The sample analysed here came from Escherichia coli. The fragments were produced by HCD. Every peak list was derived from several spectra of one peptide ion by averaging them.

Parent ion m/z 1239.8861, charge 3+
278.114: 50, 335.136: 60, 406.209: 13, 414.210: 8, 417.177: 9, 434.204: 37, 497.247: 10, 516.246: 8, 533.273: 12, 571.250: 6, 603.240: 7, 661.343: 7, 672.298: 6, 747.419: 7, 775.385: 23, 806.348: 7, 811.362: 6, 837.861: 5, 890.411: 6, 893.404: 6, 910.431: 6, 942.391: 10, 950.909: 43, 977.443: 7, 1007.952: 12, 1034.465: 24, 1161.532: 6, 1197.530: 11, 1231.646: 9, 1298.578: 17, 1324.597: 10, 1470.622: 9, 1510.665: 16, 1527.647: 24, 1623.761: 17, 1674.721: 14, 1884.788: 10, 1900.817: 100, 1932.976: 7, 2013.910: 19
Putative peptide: NYGVVYDVTSWTDVLPEFGGDTYGSDNFMQQRG, low
Peak identities:
| m/z | ion |
|---|---|
| 278.114 | b2 |
| 335.136 | b3 |
| 406.209 | a4 |
| 417.177 | b4-NH3 |
| 434.204 | b4 |
| 516.246 | b5-NH3 |
| 533.273 | b5 |
| 603.240 | PEFGGD internal |
| 811.362 | b7 |
| 893.404 | b8-NH3 |
| 910.431 | b8 |